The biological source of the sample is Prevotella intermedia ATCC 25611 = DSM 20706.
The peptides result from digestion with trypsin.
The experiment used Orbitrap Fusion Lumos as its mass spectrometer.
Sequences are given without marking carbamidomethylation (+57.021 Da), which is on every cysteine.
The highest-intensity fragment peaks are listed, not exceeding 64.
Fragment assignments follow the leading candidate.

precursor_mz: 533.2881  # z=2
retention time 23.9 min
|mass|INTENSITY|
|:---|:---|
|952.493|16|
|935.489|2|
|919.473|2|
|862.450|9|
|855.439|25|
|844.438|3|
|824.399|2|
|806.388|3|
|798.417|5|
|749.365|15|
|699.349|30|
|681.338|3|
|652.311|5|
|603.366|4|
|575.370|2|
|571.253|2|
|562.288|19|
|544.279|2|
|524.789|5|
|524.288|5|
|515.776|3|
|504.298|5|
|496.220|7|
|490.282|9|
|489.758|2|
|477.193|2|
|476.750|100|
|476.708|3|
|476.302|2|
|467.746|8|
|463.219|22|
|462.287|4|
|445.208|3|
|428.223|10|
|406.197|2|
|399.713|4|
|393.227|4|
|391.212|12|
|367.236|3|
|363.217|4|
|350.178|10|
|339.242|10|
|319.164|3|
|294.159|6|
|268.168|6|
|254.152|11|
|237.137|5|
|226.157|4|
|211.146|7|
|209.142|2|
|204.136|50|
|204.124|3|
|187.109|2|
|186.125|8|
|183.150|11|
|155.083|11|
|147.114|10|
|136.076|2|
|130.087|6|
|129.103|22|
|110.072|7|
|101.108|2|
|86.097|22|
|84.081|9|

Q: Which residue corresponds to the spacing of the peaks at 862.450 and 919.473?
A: Gap: 57.023 | Match: glycine (G) | Residue mass: 57.021

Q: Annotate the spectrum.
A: y(1)+ +K = 147.114, y(2)+ +G = 204.136, y(3)+ +D = 319.164, y(4)+ +S = 406.197, y(5)+ +G = 463.219, y(6)+ +V = 562.288, y(7)+ +H = 699.349, y(7)++ = 350.178, y(8)+ +V = 798.417, y(8)++ = 399.713, y(9)+ +G = 855.439, y(9)++ = 428.223, y(10)+ +P = 952.493, y(10)++ = 476.750, b(2)+ +LP = 211.146, b(3)+ +G = 268.168, b(4)+ +V = 367.236, b(5)+ +H = 504.298, b(6)+ +V = 603.366, b(9)+ +GSD = 862.450, b(10)+ +G = 919.473, y(1)-H2O+ = 129.103, y(1)-NH3+ = 130.087, y(2)-H2O+ = 186.125, y(2)-NH3+ = 187.109, y(5)-H2O+ = 445.208, y(6)-H2O+ = 544.279, y(7)-H2O+ = 681.338, y(10)-H2O++ = 467.746, b(9)-H2O+ = 844.438, a(2)+ = 183.150, a(4)+ = 339.242, a(5)+ = 476.302, a(6)+ = 575.370, precursor-H2O++ = 524.288, int. PG = 155.083, int. VH-CO = 209.142, int. VH = 237.137, int. PGV = 254.152, int. GVH = 294.159, int. PGVH = 391.212, int. GVHV = 393.227, int. PGVHV = 490.282, immonium K-NH3 = 84.081, immonium L/I = 86.097, immonium K = 101.108, immonium H = 110.072, precursor-H2O++ M+1 = 524.789

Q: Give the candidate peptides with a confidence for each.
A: LPGVHVGSDGK
Estimated probability: 99%

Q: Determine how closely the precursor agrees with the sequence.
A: Calculation gives m/z 533.2880, hence an error of +0.2 ppm.